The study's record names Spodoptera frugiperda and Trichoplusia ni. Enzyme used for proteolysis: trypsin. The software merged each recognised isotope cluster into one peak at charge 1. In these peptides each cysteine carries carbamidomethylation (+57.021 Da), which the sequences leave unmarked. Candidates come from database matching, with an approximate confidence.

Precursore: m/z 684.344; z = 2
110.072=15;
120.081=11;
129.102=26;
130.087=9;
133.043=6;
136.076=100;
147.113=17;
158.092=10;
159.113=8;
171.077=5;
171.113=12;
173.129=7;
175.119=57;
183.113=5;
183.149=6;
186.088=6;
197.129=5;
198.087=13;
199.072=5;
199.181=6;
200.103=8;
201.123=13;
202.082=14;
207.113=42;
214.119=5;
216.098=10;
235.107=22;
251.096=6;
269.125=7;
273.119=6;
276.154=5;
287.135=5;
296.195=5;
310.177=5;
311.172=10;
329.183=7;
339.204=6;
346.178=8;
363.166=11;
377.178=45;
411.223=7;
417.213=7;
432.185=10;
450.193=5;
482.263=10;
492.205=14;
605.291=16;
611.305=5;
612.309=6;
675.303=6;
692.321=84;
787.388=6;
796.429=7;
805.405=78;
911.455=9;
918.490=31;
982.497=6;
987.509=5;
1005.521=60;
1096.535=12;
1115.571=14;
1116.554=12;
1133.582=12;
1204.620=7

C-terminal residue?
Arginine (R)

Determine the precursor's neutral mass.
1366.673 Da, which is the difference m/z − 1.00728 multiplied by 2.

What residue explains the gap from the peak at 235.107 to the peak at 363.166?
A residue mass of 128.059, that of glutamine (Q), matches the observed gap of 128.059.

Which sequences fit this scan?
YAQSLISLDSDR
Confidence in the match: confident, 99%
Other candidates: nothing close

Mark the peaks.
136.076: Imm-Y | 158.092: y1-NH3+ | 173.129: int. SL-CO | 175.119: y1+ | 183.113: int. SL-H2O | 198.087: int. QS-H2O | 200.103: int. AQ | 201.123: int. SL | 207.113: a2+ | 216.098: int. QS | 235.107: b2+ | 269.125: int. AQS-H2O | 273.119: y2-NH3+ | 287.135: int. AQS | 311.172: int. QSL-H2O | 329.183: int. QSL | 363.166: b3+ | 377.178: y3+ | 432.185: b4-H2O+ | 492.205: y4+ | 605.291: y5+ | 692.321: y6+ | 787.388: y7-H2O+ | 805.405: y7+ | 918.490: y8+ | 987.509: y9-H2O+ | 1005.521: y9+ | 1115.571: y10-H2O+ | 1116.554: y10-NH3+ | 1133.582: y10+ | 1204.620: y11+